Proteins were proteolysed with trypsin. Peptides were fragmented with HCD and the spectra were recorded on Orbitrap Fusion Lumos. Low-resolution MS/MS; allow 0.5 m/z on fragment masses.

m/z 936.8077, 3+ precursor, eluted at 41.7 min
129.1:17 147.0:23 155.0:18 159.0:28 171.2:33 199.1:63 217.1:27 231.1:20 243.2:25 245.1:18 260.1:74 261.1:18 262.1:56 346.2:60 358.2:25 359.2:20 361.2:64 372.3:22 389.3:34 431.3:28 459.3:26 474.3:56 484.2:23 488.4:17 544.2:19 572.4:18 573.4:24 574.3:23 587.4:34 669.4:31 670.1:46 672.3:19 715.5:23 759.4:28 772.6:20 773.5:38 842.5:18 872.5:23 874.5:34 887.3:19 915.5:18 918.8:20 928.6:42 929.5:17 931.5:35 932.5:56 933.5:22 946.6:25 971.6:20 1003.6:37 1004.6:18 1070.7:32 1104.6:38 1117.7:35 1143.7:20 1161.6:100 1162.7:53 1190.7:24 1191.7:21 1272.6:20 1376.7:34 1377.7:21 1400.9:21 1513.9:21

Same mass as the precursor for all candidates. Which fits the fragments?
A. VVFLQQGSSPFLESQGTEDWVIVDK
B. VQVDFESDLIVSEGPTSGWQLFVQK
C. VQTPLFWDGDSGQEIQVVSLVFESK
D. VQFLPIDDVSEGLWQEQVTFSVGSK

Option A. Matched b and y ions stand at 20 for A, 2 for B, 4 for C and 3 for D.

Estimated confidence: 99%
Assigned peaks:
129.1,y1-18
147.0,y1
159.0,Imm-W
171.2,a2
199.1,b2
245.1,y2-17
262.1,y2
346.2,b3
358.2,b6^2
361.2,y3
431.3,a4
459.3,b4
474.3,y4
573.4,y5
587.4,b5
715.5,b6
759.4,y6
842.5,b8-17
874.5,y7
946.6,b9
1003.6,y8
1004.6,y8 13C
1104.6,y9
1161.6,y10
1162.7,y10 13C
1190.7,b11
1191.7,b11 13C
1272.6,y11-17
1376.7,y12
1377.7,y12 13C